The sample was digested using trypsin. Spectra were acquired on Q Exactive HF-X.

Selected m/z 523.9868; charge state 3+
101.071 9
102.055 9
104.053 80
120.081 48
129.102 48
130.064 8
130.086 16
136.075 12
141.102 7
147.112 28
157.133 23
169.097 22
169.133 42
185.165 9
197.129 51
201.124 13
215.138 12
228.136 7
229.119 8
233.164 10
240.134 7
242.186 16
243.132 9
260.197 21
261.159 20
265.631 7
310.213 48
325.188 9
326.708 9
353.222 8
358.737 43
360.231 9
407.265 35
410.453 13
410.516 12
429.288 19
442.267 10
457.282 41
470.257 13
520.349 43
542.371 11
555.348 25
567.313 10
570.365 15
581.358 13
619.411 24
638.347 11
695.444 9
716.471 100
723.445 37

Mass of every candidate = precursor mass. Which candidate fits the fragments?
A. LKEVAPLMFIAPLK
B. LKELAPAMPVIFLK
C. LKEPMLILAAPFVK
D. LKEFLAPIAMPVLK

Answer: B (LKELAPAMPVIFLK). In terms of matched b and y ions, the counts are 3 for A, 12 for B, 3 for C and 3 for D.

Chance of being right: 99%
Labelled peaks: 102.055 is imm(E); 104.053 is imm(M); 120.081 is imm(F); 129.102 is y1-H2O; 130.086 is y1-NH3; 141.102 is AP-CO internal; 147.112 is y1; 169.097 is AP internal; 169.133 is PV-CO internal; 197.129 is PV internal; 215.138 is EL-CO internal; 233.164 is IF-CO internal; 240.134 is APA internal; 242.186 is b2; 243.132 is EL internal; 260.197 is y2; 261.159 is IF internal; 310.213 is y5^2+; 326.708 is b6^2+; 353.222 is b3-H2O; 358.737 is y6^2+; 360.231 is VIF internal; 407.265 is y3; 442.267 is KELA internal; 457.282 is PVIF internal; 520.349 is y4; 555.348 is b5; 570.365 is PVIFL internal; 619.411 is y5; 695.444 is a7; 716.471 is y6; 723.445 is b7